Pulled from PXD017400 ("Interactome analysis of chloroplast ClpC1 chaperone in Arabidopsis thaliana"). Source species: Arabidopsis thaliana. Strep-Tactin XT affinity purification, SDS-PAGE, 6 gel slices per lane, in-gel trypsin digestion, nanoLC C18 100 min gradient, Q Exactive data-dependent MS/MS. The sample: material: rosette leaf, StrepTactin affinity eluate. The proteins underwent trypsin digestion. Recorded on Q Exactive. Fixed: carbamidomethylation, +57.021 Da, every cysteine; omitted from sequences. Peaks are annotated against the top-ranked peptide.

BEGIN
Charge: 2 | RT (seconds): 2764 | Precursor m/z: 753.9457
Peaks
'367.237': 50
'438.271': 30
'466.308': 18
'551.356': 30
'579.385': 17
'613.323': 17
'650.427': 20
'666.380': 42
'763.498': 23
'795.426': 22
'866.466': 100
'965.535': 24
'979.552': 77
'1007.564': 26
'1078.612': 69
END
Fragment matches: 367.237 b4, 466.308 b5 +V, 579.385 b6 +I, 650.427 b7 +A, 763.498 b8 +L, 1007.564 b10 +DE, 1078.612 b11 +A, 438.271 internal PGVIA, 551.356 internal PGVIAL
Possible sequences:
  VLPGVIALDEAIPVT | confident, 99%
Modified residues: none | Chemical formula: C70H119N15O21 | Theoretical neutral mass: 1505.8705 Da | Share of listed intensity explained: 50% | Backbone bonds with an ion: 7 of 14 | From protein: Phosphoglycerate kinase 1, chloroplastic (PGK1, Q9LD57) | Protein positions: 466-480